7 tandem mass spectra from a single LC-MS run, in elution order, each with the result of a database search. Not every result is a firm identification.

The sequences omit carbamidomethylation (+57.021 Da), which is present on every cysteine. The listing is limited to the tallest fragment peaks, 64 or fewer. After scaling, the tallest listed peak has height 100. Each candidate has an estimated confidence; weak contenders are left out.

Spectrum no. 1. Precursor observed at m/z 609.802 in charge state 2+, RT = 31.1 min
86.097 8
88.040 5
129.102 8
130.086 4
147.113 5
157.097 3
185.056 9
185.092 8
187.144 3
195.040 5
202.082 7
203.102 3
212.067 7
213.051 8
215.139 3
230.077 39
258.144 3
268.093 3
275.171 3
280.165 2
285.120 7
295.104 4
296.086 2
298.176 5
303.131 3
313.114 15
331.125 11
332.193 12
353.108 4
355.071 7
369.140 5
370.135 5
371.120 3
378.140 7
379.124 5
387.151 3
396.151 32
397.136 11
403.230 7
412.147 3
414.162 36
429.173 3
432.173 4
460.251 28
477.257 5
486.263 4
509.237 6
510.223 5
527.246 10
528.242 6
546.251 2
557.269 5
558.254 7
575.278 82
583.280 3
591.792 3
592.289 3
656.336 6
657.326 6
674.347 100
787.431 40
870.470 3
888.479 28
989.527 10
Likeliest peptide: DNTTIVN(deam)GAGQK
How sure: very high, 99%
Runners-up: -
Theoretical neutral mass: 1217.5888 Da | Share of listed intensity explained: 75%
Identified fragments: y1 at 147.113, y2 at 275.171, y3 at 332.193, y4 at 403.230, y5 at 460.251, y6 at 575.278, y7 at 674.347, y8 at 787.431, y9 at 888.479, y10 at 989.527, b2 at 230.077, b3 at 331.125, b4 at 432.173, y1-H2O at 129.102, y1-NH3 at 130.086, y2-NH3 at 258.144, y6-NH3 at 558.254, y7-NH3 at 657.326, y9-H2O at 870.470, y10-H2O²⁺ at 486.263, b2-H2O at 212.067, b2-NH3 at 213.051, b3-H2O at 313.114, b4-H2O at 414.162, b5-H2O at 527.246, a1 at 88.040, a2 at 202.082, a3 at 303.131, internal TT-H2O at 185.092, internal TI-CO at 187.144, internal TT at 203.102, internal TI at 215.139, L/I immonium at 86.097

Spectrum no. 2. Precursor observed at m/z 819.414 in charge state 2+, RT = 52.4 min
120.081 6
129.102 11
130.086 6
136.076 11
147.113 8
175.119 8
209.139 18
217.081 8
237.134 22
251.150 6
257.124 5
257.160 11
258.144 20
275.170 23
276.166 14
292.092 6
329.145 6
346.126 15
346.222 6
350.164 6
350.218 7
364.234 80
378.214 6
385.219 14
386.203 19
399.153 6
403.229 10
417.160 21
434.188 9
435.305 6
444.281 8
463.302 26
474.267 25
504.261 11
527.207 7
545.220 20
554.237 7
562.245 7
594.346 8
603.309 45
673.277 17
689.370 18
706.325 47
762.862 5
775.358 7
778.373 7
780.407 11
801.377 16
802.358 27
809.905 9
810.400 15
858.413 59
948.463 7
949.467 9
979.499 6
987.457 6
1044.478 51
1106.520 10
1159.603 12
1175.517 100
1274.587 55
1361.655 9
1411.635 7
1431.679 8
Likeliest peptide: FASYELVPNDVQQK
How sure: low, 40%
Runners-up: GSDRIENFAIQETR at M+2 [very low, 20%]; GSDRIENFAIQ(deam)ETR at M+1 [very low, 5%]
Identified fragments, assuming the first: y1 at 147.113, y2 at 275.170, y3 at 403.229, b7 at 810.400, y1-H2O at 129.102, y1-NH3 at 130.086, y2-H2O at 257.160, y2-NH3 at 258.144, y3-H2O at 385.219, y3-NH3 at 386.203, F immonium at 120.081, Y immonium at 136.076

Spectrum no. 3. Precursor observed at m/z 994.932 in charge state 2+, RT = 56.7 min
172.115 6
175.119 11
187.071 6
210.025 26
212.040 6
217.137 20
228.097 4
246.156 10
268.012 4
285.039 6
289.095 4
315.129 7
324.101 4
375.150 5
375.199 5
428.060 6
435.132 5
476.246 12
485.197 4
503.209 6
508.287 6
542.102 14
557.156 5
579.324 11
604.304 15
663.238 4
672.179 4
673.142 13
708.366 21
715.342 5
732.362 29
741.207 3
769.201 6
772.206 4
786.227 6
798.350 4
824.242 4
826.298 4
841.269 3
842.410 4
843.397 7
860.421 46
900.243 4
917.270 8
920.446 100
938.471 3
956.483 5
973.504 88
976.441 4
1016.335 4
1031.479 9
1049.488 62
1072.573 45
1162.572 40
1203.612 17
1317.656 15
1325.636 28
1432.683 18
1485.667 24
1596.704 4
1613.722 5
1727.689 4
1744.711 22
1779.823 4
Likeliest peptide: STGEQCYIEPDEAGYIR at M+1
How sure: high, 90%
Runners-up: -
Theoretical neutral mass: 1986.8629 Da | Share of listed intensity explained: 40%
Identified fragments: y1 at 175.119, y4 at 508.287, y5 at 579.324, y6 at 708.366, y8 at 920.446, y9 at 1049.488, y10 at 1162.572, y11 at 1325.636, y12 at 1485.667, y13 at 1613.722, b4 at 375.150, b5 at 503.209, b6 at 663.238, b7 at 826.298, y9-H2O at 1031.479, y13-NH3 at 1596.704, b3-H2O at 228.097, b5-H2O at 485.197, internal GEQ at 315.129

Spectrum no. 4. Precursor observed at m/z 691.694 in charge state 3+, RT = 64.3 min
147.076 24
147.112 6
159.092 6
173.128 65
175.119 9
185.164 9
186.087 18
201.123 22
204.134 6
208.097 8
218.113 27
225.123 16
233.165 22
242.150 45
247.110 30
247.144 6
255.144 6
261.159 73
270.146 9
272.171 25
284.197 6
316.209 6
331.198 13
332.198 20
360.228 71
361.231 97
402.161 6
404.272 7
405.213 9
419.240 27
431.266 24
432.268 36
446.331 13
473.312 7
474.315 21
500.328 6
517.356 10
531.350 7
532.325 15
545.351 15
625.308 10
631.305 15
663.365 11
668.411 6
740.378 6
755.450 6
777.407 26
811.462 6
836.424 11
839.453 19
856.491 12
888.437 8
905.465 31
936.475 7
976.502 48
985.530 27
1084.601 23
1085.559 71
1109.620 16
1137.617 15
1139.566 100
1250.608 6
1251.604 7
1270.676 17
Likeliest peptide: TVSITGNEWVETSHGITLK at M+1
How sure: very high, 99%
Runners-up: -
Theoretical neutral mass: 2071.0586 Da | Share of listed intensity explained: 18%
Identified fragments: y1 at 147.112, y5 at 531.350, y6 at 668.411, y7 at 755.450, y8 at 856.491, y9 at 985.530, y10 at 1084.601, y11 at 1270.676, y15²⁺ at 836.424, y17²⁺ at 936.475, b2 at 201.123, y8-NH3 at 839.453, b3-H2O at 270.146, a2 at 173.128, W immonium at 159.092

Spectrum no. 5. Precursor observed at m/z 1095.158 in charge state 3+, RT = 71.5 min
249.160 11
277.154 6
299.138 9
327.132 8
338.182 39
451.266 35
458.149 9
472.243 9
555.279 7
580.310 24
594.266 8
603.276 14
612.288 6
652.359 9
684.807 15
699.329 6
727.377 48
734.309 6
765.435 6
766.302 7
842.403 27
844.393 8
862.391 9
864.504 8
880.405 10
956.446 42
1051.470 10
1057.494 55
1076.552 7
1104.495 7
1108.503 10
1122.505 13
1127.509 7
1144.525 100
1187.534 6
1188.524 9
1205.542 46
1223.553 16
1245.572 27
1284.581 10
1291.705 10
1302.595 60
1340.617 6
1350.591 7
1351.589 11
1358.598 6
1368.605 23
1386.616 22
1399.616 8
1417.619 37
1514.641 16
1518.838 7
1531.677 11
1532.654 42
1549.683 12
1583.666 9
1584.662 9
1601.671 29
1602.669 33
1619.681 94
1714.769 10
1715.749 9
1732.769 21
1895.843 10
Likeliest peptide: VGSIDTGSYGNATYYISDDGTSTNDFEIYR at M+2
How sure: very high, 99%
Runners-up: -
Theoretical neutral mass: 3280.4320 Da | Share of listed intensity explained: 84%
Identified fragments: y2 at 338.182, y3 at 451.266, y4 at 580.310, y5 at 727.377, y6 at 842.403, y7 at 956.446, y8 at 1057.494, y9 at 1144.525, y10 at 1245.572, y11 at 1302.595, y12 at 1417.619, y13 at 1532.654, y14 at 1619.681, y15 at 1732.769, y16 at 1895.843, b5 at 472.243, b9 at 880.405, b11 at 1051.470, b12 at 1122.505, b13 at 1223.553, b14 at 1386.616, b15 at 1549.683, y9-NH3 at 1127.509, y11-H2O at 1284.581, y12-H2O at 1399.616, y13-H2O at 1514.641, y14-H2O at 1601.671, y14-NH3 at 1602.669, y15-H2O at 1714.769, y15-NH3 at 1715.749, b6-H2O at 555.279, b8-H2O at 699.329, b9-H2O at 862.391, b12-H2O at 1104.495, b13-H2O at 1205.542, b14-H2O at 1368.605, b15-H2O at 1531.677, internal YI-CO at 249.160, internal YI at 277.154, internal YY-CO at 299.138, internal YY at 327.132

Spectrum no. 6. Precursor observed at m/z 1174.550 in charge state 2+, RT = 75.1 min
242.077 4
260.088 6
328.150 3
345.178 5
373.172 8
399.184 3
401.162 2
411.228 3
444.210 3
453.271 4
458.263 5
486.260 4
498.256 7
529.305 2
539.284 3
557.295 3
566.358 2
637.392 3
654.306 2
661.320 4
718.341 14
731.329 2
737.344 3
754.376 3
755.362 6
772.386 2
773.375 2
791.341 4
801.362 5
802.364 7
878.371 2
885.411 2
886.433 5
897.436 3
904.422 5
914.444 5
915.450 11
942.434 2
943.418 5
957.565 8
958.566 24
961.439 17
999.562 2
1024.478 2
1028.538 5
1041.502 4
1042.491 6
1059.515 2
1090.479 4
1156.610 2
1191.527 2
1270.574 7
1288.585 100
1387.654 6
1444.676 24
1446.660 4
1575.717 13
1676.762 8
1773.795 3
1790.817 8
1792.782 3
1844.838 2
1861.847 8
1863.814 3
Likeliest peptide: GSDLLANTMGVPTEGWGYSTYK at M+1
How sure: very high, 99%
Runners-up: -
Theoretical neutral mass: 2346.0838 Da | Share of listed intensity explained: 71%
Identified fragments: y3 at 411.228, y4 at 498.256, y5 at 661.320, y6 at 718.341, y7 at 904.422, y8 at 961.439, y9 at 1090.479, y10 at 1191.527, y11 at 1288.585, y12 at 1387.654, y13 at 1444.676, y14 at 1575.717, y15 at 1676.762, y16 at 1790.817, y17 at 1861.847, b3 at 260.088, b4 at 373.172, b5 at 486.260, b6 at 557.295, b8 at 772.386, b11 at 1059.515, y11-H2O at 1270.574, y16-NH3 at 1773.795, b3-H2O at 242.077, b6-H2O at 539.284, b7-NH3 at 654.306, b8-H2O at 754.376, b8-NH3 at 755.362, b9-H2O at 885.411, b10-H2O at 942.434, b10-NH3 at 943.418, b11-H2O at 1041.502, b11-NH3 at 1042.491, a4 at 345.178, a5 at 458.263, internal PTE at 328.150

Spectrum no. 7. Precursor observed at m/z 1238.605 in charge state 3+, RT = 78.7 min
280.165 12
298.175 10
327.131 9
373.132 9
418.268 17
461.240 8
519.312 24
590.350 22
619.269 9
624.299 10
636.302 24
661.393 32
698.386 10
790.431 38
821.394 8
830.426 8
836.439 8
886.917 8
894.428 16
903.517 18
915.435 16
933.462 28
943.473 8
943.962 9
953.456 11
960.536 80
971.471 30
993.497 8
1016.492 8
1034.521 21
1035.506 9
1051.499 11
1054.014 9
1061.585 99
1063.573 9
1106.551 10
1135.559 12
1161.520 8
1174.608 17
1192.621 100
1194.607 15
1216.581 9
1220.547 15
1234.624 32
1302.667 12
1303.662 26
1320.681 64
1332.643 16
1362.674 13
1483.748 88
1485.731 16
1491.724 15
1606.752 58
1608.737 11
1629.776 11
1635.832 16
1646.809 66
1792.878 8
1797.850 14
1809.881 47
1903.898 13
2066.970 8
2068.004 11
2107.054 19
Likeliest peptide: YKESQPSLTTVQEDPSLYYYQMTGLEAATGTLK at M+1
How sure: very high, 99%
Runners-up: -
Theoretical neutral mass: 3711.7866 Da | Share of listed intensity explained: 81%
Identified fragments: y4 at 418.268, y5 at 519.312, y6 at 590.350, y7 at 661.393, y8 at 790.431, y9 at 903.517, y10 at 960.536, y11 at 1061.585, y12 at 1192.621, y13 at 1320.681, y14 at 1483.748, y15 at 1646.809, y16 at 1809.881, y19 at 2107.054, y19²⁺ at 1054.014, b5 at 636.302, b8 at 933.462, b9 at 1034.521, b10 at 1135.559, b11 at 1234.624, b12 at 1362.674, b13 at 1491.724, b14 at 1606.752, b17 at 1903.898, b18 at 2066.970, y12-H2O at 1174.608, y13-H2O at 1302.667, y13-NH3 at 1303.662, y15-NH3 at 1629.776, y16-NH3 at 1792.878, y17-NH3²⁺ at 953.456, b5-NH3 at 619.269, b9-H2O at 1016.492, b16-H2O²⁺ at 886.917, b17-H2O²⁺ at 943.473, b17-NH3²⁺ at 943.962, internal PSL-H2O at 280.165, internal PSL at 298.175, internal YY at 327.131, internal QED at 373.132, internal PSLY at 461.240, internal PSLYY at 624.299

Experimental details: Origin (species): Segatella baroniae B14. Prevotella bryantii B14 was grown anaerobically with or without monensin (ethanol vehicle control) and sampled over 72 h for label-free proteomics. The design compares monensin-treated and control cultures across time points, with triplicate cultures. The sample: strain: B14; material: cells; medium: M2-B. Protease: trypsin. Acquisition details: instrument Q Exactive HF, fragmentation HCD.